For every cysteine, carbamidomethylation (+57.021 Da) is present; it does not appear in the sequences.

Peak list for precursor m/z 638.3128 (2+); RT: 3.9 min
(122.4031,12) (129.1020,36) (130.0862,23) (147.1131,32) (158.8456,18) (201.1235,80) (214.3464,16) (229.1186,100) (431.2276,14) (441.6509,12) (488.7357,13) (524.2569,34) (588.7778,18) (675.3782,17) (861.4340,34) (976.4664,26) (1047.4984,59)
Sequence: VEADGEGDRTVK
How sure: firm
Modifications: none; Formula: C51H86N16O22; Intensity explained: 89%; Protein match: Histidine kinase/HSP90-like ATPase domain-containing protein (ASPBRDRAFT_131464, A0A1L9UCE4); Residues: 623-634; Neutral mass: 1274.611 Da
Marked peaks: 147.1131 y1, 675.3782 y6, 861.4340 y8, 431.2276 y8^2, 976.4664 y9, 488.7357 y9^2, 1047.4984 y10, 524.2569 y10^2, 588.7778 y11^2, 229.1186 b2, 129.1020 y1-H2O, 130.0862 y1-NH3, 201.1235 a2

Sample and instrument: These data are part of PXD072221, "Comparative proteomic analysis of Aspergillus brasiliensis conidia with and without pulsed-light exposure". Sample organism: Aspergillus brasiliensis CBS 101740. Sample conditions: strain: CBS 101740; material: conidia; treatment: untreated control; dose: 0 J/cm2. The protein sample was treated with trypsin for digestion. MS/MS acquired on Q Exactive HF.